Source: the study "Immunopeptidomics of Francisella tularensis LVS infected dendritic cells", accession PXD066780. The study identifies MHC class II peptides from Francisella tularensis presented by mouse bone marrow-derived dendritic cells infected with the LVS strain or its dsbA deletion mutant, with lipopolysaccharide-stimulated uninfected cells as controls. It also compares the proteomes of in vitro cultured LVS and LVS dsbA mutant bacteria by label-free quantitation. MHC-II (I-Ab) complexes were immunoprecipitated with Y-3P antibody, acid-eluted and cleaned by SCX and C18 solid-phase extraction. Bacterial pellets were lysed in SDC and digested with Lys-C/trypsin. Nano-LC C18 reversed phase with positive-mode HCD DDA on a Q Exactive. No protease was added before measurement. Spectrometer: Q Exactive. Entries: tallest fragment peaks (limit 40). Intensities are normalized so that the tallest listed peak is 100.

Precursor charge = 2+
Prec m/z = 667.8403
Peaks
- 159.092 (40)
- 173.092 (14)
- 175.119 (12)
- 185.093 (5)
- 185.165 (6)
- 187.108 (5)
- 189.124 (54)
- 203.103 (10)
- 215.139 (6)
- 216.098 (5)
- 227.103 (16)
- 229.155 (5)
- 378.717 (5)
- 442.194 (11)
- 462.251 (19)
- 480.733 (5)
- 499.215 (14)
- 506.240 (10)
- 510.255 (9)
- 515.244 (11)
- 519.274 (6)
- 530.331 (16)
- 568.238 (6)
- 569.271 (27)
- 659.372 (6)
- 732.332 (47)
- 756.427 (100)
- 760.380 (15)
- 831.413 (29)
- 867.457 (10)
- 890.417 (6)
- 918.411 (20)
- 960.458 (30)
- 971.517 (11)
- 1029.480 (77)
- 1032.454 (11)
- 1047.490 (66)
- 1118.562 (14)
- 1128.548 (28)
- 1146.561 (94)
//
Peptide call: KFWGPSGAESVIG
Confidence: 0.99
Modified residues: none | Formula: C62H91N15O18 | Monoisotopic mass: 1333.6667 Da | Precursor error: -0.5 ppm | Matched intensity: 58% | Protein: Glypican-1 (Gpc1, Q9QZF2) | Residues: 302-314 | Protein's organism: Mus musculus | Observed mass: 1333.666 Da | Stretches of unproven order: K1-W3, P5-G7, I12-G13
Explained peaks:
159.092 → immonium W
185.093 → internal PS
187.108 → internal SV
189.124 → y2
216.098 → internal SGA
442.194 → internal PSGAE
462.251 → b3
480.733 → b9²⁺
515.244 → b10-H2O²⁺
519.274 → b4
760.380 → b7
831.413 → b8
960.458 → b9
1029.480 → b10-H2O
1047.490 → b10
1118.562 → a11
1128.548 → b11-H2O
1146.561 → b11